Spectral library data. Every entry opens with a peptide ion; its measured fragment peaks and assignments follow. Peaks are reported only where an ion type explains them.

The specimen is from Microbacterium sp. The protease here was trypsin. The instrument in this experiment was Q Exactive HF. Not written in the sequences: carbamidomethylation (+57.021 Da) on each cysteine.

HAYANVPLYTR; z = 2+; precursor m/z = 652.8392
1096.57 = 100 y9 | 209.10 = 89 b2 | 110.07 = 74 imm. H | 1167.62 = 53 y10 |
181.11 = 50 a2 | 933.52 = 30 y8 | 354.15 = 23 b3-H2O | 649.37 = 20 y5 |
175.12 = 18 y1
Reliability: 0.99